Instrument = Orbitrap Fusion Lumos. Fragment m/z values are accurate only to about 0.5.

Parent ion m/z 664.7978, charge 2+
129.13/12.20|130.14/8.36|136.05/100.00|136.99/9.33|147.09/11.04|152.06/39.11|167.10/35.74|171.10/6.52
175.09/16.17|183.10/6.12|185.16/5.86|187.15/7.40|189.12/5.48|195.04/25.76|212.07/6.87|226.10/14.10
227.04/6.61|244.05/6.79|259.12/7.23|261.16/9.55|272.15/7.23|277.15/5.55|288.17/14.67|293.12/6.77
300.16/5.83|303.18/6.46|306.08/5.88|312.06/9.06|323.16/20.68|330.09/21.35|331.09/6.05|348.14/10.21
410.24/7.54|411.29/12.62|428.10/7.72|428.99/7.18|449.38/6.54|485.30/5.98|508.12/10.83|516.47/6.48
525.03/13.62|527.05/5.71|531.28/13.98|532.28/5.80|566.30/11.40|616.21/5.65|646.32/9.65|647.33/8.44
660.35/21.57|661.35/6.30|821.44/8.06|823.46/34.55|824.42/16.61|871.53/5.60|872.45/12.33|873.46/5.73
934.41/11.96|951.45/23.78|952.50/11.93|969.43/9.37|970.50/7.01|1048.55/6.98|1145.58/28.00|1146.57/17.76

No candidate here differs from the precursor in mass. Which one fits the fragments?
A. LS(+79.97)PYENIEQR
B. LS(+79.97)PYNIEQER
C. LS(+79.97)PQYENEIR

C, which is LS(+79.97)PQYENEIR. The number of matched b and y ions is 6 for A, 4 for B and 9 for C.

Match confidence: 99%
Interpreted peaks: y1 at 175.09 | y2 at 288.17 | y4 at 531.28 | y5 at 660.35 | y6 at 823.46 | y7 at 951.45 | y8 at 1048.55 | y8 2+ at 525.03 | y7-NH3 at 934.41 | b2-H3PO4 at 183.10 | immonium Y at 136.05 | y4 13C at 532.28 | y5 13C at 661.35 | y6 13C at 824.42 | y7 13C at 952.50